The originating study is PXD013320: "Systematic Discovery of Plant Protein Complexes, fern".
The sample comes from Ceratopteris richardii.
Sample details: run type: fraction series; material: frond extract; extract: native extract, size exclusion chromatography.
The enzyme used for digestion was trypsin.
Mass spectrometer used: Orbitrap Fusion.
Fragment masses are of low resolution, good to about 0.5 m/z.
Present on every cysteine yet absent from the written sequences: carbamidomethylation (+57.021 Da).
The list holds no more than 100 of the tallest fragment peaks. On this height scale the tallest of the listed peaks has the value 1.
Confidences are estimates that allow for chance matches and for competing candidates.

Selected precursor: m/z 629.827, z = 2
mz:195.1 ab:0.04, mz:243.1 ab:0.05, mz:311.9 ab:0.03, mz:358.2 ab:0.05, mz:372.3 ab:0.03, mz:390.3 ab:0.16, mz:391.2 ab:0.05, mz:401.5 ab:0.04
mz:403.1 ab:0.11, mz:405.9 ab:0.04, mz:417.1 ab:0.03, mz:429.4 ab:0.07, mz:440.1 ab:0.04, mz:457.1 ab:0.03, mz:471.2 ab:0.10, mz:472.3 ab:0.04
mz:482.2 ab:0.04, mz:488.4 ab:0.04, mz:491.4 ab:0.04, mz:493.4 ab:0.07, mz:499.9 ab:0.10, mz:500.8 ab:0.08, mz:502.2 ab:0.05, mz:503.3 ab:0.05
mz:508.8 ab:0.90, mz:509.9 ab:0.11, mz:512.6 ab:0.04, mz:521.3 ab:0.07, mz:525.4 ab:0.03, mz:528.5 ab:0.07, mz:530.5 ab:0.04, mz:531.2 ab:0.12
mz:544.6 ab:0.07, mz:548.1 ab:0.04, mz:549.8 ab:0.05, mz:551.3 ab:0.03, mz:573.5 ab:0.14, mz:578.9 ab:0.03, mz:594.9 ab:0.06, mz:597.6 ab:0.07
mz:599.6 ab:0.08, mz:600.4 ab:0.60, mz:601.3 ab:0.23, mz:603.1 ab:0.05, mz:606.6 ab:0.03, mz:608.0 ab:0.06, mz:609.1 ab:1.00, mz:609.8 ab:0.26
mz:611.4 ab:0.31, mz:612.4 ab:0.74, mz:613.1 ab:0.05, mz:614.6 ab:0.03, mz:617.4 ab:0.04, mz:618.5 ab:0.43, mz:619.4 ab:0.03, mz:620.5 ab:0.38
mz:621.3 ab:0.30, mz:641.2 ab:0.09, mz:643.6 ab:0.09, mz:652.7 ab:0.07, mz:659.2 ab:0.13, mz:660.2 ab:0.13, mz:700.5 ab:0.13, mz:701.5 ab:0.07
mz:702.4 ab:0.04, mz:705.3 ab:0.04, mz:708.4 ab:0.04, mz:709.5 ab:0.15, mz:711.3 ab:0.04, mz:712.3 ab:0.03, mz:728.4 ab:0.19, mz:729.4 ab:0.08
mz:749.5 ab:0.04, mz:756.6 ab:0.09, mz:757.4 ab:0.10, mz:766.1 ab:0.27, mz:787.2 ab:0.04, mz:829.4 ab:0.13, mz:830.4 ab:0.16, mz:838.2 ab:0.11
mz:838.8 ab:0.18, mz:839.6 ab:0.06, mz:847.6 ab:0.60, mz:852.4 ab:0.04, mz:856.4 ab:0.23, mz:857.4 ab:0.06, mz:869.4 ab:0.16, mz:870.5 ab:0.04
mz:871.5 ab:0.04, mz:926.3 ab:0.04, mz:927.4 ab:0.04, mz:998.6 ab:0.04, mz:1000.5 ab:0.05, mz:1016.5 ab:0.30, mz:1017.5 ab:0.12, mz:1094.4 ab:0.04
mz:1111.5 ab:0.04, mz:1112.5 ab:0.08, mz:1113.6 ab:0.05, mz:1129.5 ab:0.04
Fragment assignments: b(2) 243.1, y(4)-18 372.3, y(4) 390.3, y(4)+i 391.2, b(3) 403.1, y(9)-18^2 499.9, y(9)^2 508.8, b(4) 531.2, y(10)^2 573.5, y(6) 600.4, y(6)+i 601.3, p-18^2 620.5, b(5)-18 641.2, b(5) 659.2, y(7) 728.4, y(7)+i 729.4, b(7)-17 852.4, y(8) 856.4, y(8)+i 857.4, b(7) 869.4, b(7)+i 870.5, y(9) 1016.5, y(9)+i 1017.5, b(10)-18 1094.4, b(10) 1112.5, b(10)+i 1113.6
Proposed peptides:
* LECQQPLGSVK (prob. 99%)
Monoisotopic mass: 1257.6387 Da; Intensity explained: 36%; Source protein: Tryptophan synthase beta chain-like PALP domain-containing protein (KP509_11G000400, A0A8T2TNG1); Precursor neutral mass: 1257.639 Da; Stretches of unproven order: P6-L7, G8-V10